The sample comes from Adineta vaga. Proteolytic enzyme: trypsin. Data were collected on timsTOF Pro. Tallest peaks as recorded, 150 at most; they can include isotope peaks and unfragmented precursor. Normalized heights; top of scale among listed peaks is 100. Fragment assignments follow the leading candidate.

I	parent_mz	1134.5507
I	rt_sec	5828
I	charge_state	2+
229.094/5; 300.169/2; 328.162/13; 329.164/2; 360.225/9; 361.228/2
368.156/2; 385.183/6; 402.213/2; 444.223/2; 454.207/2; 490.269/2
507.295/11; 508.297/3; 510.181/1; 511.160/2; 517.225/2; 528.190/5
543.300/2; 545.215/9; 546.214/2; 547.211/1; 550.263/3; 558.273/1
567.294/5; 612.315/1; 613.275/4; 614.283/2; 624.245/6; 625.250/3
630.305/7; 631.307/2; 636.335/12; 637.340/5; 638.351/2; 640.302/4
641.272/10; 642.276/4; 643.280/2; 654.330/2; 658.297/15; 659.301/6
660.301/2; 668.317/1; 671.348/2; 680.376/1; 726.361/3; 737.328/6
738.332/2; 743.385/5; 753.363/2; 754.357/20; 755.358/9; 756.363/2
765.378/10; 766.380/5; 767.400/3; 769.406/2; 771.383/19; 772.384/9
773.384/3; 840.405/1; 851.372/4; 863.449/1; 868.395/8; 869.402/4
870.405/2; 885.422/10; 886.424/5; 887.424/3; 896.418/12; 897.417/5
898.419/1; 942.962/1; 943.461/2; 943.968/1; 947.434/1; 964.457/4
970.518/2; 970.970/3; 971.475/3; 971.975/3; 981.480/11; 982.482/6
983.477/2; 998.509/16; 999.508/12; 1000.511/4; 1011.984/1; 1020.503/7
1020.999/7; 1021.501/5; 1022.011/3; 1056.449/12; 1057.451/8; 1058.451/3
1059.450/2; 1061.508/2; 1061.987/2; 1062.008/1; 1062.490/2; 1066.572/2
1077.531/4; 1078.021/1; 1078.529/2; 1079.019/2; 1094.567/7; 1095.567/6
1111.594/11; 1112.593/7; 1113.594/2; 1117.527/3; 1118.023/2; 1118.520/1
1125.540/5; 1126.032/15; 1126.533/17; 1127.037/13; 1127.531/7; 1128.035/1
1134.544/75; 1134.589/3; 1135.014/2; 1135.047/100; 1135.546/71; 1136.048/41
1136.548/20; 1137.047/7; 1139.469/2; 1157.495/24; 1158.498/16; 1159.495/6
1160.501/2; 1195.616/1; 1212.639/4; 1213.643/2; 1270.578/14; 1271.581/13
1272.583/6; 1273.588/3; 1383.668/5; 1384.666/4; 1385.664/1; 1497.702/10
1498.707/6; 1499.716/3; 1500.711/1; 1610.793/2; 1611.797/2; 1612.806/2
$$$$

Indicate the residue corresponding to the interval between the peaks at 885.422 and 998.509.
The gap is 113.087, which matches leucine or isoleucine (L/I), residue mass 113.084.

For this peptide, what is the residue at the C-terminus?
Residue: lysine (K).

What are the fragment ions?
[(360.225, "y3 +NVK"), (507.295, "y4 +F"), (636.335, "y5 +E"), (765.378, "y6 +E"), (896.418, "y7 +M"), (1056.449, "y8 +C[Carbamidomethyl]"), (1157.495, "y9 +T"), (1270.578, "y10 +L"), (1383.668, "y11 +L"), (1497.702, "y12 +N"), (1610.793, "y13 +L"), (970.970, "y16(2+) +GC[Carbamidomethyl]L"), (1020.503, "y17(2+) +V"), (1077.531, "y18(2+) +N"), (229.094, "b2 +NN"), (328.162, "b3 +V"), (385.183, "b4 +G"), (545.215, "b5 +C[Carbamidomethyl]"), (658.297, "b6 +L"), (771.383, "b7 +L"), (885.422, "b8 +N"), (998.509, "b9 +L"), (1111.594, "b10 +L"), (1212.639, "b11 +T"), (490.269, "y4-NH3"), (1011.984, "y17-NH3(2+)"), (368.156, "b4-NH3"), (528.190, "b5-NH3"), (641.272, "b6-NH3"), (754.357, "b7-NH3"), (868.395, "b8-NH3"), (981.480, "b9-NH3"), (1094.567, "b10-NH3"), (1195.616, "b11-NH3"), (300.169, "a3"), (630.305, "a6"), (743.385, "a7"), (970.518, "a9"), (1125.540, "prec-H2O(2+)"), (1126.032, "prec-NH3(2+)"), (1134.544, "prec(2+)"), (329.164, "b3 M+1"), (361.228, "y3 M+1"), (508.297, "y4 M+1"), (546.214, "b5 M+1"), (631.307, "a6 M+1"), (637.340, "y5 M+1"), (642.276, "b6-NH3 M+1"), (643.280, "b6-NH3 M+2"), (659.301, "b6 M+1"), (660.301, "b6 M+2"), (755.358, "b7-NH3 M+1"), (756.363, "b7-NH3 M+2"), (766.380, "y6 M+1"), (772.384, "b7 M+1"), (773.384, "b7 M+2"), (869.402, "b8-NH3 M+1"), (870.405, "b8-NH3 M+2"), (886.424, "b8 M+1"), (887.424, "b8 M+2"), (897.417, "y7 M+1"), (898.419, "y7 M+2"), (971.475, "y16(2+) M+1"), (971.975, "y16(2+) M+2"), (982.482, "b9-NH3 M+1"), (983.477, "b9-NH3 M+2"), (999.508, "b9 M+1"), (1000.511, "b9 M+2"), (1020.999, "y17(2+) M+1"), (1021.501, "y17(2+) M+2"), (1022.011, "y17(2+) M+3"), (1057.451, "y8 M+1"), (1058.451, "y8 M+2"), (1059.450, "y8 M+3"), (1095.567, "b10-NH3 M+1"), (1112.593, "b10 M+1"), (1113.594, "b10 M+2"), (1126.533, "prec-NH3(2+) M+1"), (1127.037, "prec-NH3(2+) M+2"), (1127.531, "prec-NH3(2+) M+3"), (1135.047, "prec(2+) M+1"), (1135.546, "prec(2+) M+2"), (1136.048, "prec(2+) M+3"), (1158.498, "y9 M+1"), (1159.495, "y9 M+2"), (1160.501, "y9 M+3"), (1213.643, "b11 M+1"), (1271.581, "y10 M+1"), (1272.583, "y10 M+2"), (1273.588, "y10 M+3"), (1384.666, "y11 M+1"), (1385.664, "y11 M+2"), (1498.707, "y12 M+1"), (1499.716, "y12 M+2"), (1500.711, "y12 M+3"), (1611.797, "y13 M+1"), (1612.806, "y13 M+2")]

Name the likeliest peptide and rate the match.
NNVGC[Carbamidomethyl]LLNLLTC[Carbamidomethyl]MEEFNVK
How sure: high

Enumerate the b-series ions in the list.
b2, b3, b4, b5, b6, b7, b8, b9, b10 and b11.

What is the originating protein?
UDP-glucose 4-epimerase (IZO911_LOCUS9135, A0A814R5U6, Adineta steineri), residues 109 to 127.

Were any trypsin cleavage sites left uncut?
None were missed.

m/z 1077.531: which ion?
Identity of m/z 1077.531: y18(2+) - the last 18 residues (NVGCLLNLLTCMEEFNVK), charge 2+.